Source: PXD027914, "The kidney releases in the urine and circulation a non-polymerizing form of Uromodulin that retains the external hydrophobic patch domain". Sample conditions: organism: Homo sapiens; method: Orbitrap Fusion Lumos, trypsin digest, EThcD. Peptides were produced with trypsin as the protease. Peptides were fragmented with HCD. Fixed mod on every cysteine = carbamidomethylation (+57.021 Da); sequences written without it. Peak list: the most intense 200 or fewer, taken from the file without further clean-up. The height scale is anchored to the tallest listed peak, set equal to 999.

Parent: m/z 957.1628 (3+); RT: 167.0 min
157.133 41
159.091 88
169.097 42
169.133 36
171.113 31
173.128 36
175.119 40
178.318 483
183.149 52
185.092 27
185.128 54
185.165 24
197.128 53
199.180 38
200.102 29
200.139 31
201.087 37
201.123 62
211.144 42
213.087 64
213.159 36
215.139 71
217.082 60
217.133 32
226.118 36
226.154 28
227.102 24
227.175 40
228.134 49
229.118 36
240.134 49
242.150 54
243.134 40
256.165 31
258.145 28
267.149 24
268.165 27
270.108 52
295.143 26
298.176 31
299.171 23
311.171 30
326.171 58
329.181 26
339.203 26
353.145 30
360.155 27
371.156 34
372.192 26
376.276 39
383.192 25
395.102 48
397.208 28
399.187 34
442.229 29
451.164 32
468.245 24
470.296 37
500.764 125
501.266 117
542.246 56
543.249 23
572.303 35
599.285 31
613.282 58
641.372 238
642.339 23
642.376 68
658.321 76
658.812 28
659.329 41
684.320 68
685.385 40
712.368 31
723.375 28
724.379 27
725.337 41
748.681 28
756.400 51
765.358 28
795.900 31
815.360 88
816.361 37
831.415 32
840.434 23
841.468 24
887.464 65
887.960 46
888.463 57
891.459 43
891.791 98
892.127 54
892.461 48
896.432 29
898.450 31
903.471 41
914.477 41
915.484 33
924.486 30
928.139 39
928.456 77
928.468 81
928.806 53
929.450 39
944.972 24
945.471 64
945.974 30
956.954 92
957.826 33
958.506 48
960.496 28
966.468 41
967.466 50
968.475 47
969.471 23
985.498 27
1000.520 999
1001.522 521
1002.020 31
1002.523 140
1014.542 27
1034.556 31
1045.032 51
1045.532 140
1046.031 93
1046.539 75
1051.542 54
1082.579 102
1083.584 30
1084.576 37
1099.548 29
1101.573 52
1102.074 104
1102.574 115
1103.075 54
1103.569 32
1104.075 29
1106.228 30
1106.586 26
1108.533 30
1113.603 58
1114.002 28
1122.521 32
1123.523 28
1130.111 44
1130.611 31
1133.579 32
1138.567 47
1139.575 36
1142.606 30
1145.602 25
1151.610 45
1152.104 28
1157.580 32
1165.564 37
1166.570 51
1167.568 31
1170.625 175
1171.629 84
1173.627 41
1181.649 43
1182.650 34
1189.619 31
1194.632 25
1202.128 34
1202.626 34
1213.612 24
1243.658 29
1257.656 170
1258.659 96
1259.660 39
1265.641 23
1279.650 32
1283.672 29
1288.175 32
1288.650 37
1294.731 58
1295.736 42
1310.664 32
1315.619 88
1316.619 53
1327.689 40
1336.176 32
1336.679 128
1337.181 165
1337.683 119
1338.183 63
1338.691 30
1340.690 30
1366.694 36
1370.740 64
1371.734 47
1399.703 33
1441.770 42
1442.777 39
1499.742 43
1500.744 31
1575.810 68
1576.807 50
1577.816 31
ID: TDPDIAAMIGTSAALAISGIPFDGPIGAAR 99%
Elemental formula: C126H205N33O41S | Theoretical neutral mass: 2868.4691 Da | Mass error: -0.9 ppm | Cleavages seen: 16 of 29 | Precursor neutral mass: 2868.467 Da | Residues whose order the peaks leave open: T1-D2, P3-I5, I9-A14, G24-A29
Peaks accounted for: 175.12 (y1) | 200.10 (int(GAA)) | 217.08 (b2) | 240.13 (int(ISG-H2O)) | 242.15 (int(IGA)) | 256.17 (int(IAA)) | 258.15 (int(ISG)) | 268.17 (int(GIP)) | 270.11 (int(DGP)) | 326.17 (int(PDI)) | 329.18 (int(AISG)) | 339.20 (int(PIGA)) | 360.16 (int(PFD)) | 383.19 (int(DGPI)) | 397.21 (int(PDIA)) | 468.25 (int(PDIAA)) | 500.76 (y10^2) | 501.27 (y10^2 13C) | 542.25 (b5) | 543.25 (b5 13C) | 599.29 (int(PDIAAM)) | 613.28 (b6) | 641.37 (y7) | 642.38 (y7 13C) | 684.32 (b7) | 756.40 (y8) | 815.36 (b8) | 816.36 (b8 13C) | 903.47 (y9) | 1000.52 (y10) | 1001.52 (y10 13C) | 1002.52 (y10 13C2) | 1084.58 (y23-H2O^2) | 1113.60 (y11) | 1170.63 (y12) | 1171.63 (y12 13C) | 1257.66 (y13) | 1258.66 (y13 13C) | 1259.66 (y13 13C2) | 1315.62 (b14) | 1316.62 (b14 13C) | 1370.74 (y14) | 1371.73 (y14 13C) | 1441.77 (y15) | 1442.78 (y15 13C) | 1499.74 (b16) | 1500.74 (b16 13C)